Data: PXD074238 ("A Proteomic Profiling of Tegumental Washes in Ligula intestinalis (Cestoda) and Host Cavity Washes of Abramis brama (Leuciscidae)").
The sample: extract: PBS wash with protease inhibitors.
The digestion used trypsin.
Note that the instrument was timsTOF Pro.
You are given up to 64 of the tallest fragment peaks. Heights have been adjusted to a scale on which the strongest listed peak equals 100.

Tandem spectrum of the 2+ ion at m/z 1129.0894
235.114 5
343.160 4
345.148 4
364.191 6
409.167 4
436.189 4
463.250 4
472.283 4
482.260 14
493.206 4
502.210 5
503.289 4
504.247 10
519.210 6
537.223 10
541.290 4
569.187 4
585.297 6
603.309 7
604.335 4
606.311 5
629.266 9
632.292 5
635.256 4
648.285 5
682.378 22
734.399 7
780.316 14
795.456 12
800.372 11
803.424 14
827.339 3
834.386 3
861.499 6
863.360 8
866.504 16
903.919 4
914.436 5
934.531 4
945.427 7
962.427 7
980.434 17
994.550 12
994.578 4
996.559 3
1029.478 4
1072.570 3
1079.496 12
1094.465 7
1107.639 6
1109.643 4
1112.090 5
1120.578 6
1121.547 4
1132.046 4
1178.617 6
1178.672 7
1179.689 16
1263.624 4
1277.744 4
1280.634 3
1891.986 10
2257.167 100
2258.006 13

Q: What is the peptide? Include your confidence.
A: GGFSSTQDTVVALQALSLYATK
Chance of being right: 0.99

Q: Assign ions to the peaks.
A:
ion	m/z
y4	482.260
y6	682.378
y7	795.456
y8	866.504
y9	994.550
y10	1107.639
y11	1178.672
y12	1277.744
b5	436.189
b6	537.223
b8	780.316
b10	980.434
b11	1079.496
b13	1263.624
y18-NH3	1891.986
b6-H2O	519.210
b9-H2O	863.360
b10-H2O	962.427
precursor-NH3++	1120.578
precursor	2257.167